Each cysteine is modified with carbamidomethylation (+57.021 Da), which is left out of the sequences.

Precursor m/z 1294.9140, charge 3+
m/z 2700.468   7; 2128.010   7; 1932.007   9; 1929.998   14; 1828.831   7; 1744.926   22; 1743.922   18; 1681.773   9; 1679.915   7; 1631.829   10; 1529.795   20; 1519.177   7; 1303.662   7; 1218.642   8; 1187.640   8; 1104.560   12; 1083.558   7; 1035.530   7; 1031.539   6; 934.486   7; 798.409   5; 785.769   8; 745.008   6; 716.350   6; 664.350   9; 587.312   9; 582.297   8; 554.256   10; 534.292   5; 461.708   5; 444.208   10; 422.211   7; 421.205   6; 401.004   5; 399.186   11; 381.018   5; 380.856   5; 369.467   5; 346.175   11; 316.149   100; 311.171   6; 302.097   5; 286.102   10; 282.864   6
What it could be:
#1 DSTLIM(+15.99)QLLRDNLTLWTSDSCQADGEDSEQQPAE, probability 0.60
Observed mass: 3881.720 Da
Ions assigned:
286.102 → b3-H2O
302.097 → internal DGE
316.149 → y3
399.186 → b4-H2O
444.208 → y4
554.256 → y5-H2O
1031.539 → b9
1187.640 → b10
1529.795 → b13
1679.915 → b15-CH4SO
1743.922 → b15
1744.926 → b15 isotope
1929.998 → b16

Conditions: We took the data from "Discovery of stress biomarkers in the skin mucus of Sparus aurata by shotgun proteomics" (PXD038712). Source organism: Sparus aurata. Conditions of this sample: material: skin mucus; treatment: hypoxia. Enzyme used for proteolysis: trypsin. The instrument in this experiment was Q Exactive.